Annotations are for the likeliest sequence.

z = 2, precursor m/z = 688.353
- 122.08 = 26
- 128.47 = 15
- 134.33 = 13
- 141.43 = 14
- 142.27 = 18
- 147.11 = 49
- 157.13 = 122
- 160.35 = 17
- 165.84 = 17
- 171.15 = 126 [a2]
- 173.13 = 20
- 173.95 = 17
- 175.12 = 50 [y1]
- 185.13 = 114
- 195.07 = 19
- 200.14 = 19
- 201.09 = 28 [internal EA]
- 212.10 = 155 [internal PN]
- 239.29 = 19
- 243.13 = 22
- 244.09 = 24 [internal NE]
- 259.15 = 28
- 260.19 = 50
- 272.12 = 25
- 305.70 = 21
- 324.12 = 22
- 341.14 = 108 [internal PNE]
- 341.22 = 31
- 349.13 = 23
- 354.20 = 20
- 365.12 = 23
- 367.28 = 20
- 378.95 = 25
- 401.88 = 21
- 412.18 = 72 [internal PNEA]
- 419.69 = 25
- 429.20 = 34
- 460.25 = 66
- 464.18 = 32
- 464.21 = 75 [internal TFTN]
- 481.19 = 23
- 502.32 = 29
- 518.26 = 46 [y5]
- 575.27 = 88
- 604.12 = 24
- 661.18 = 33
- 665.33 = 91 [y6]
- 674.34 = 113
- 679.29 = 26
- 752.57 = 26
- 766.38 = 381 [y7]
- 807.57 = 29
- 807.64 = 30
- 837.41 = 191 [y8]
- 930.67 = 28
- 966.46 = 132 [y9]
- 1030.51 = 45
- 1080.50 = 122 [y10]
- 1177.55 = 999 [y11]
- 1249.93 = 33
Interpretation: VVPNEATFTNGAR
Posterior probability: 99%
Mods: none
Intensity explained: 63%
Species: Arabidopsis thaliana
Neutral mass: 1374.691 Da
Order taken from the database: T9-A12

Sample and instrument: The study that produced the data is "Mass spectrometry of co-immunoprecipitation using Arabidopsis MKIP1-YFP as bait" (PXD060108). The sample material stems from Arabidopsis thaliana. Protease used: trypsin. The instrument in this experiment was Q Exactive. Fragments with a clear isotope pattern were recalculated as singly charged ions.